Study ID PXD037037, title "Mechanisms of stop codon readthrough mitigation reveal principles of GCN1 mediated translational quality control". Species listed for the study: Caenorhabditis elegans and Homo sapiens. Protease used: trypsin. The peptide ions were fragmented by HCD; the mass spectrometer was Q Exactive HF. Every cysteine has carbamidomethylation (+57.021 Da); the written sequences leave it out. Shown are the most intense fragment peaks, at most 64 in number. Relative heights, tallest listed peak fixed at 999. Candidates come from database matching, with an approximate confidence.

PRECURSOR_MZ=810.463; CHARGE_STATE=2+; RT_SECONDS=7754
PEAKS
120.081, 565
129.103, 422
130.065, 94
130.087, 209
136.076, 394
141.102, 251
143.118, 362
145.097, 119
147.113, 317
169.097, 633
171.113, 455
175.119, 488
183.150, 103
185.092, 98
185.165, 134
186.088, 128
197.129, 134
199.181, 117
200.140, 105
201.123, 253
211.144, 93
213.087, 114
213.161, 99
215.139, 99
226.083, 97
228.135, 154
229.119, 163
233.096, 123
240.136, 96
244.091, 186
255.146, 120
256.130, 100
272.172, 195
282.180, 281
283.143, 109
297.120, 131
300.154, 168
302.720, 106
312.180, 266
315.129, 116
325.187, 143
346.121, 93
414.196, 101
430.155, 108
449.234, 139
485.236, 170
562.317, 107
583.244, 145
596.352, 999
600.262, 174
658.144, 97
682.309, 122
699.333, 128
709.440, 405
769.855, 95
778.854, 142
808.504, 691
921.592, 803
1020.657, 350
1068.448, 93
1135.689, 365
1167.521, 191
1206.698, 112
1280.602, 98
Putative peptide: AVENADVIVIPAGVPR
Reliability: secure, 99%
Modified residues: none; Chemical formula: C72H122N20O22; Calculated mass: 1618.9043 Da; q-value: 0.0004; Termini: one end was not made by the enzyme; Order not shown by the fragments: A1-V2, P11-V14
Interpreted peaks: internal-PA-CO = 141.102; a2 = 143.118; internal-PA = 169.097; b2 = 171.113; y1 = 175.119; internal-IP-CO = 183.150; internal-VI-CO = 185.165; internal-NA = 186.088; internal-VP = 197.129; internal-VE-CO = 201.123; internal-IP = 211.144; internal-VI = 213.161; internal-EN-H2O = 226.083; internal-AGV = 228.135; internal-VE = 229.119; internal-EN = 244.091; y2-NH3 = 255.146; y2 = 272.172; internal-IPA = 282.180; internal-ENA-H2O = 297.120; b3 = 300.154; internal-ENA = 315.129; internal-PAGV = 325.187; b4 = 414.196; internal-ENAD = 430.155; b5 = 485.236; y6 = 596.352; b6 = 600.262; b7-NH3 = 682.309; b7 = 699.333; y7 = 709.440; y8 = 808.504; y9 = 921.592; y10 = 1020.657; y11 = 1135.689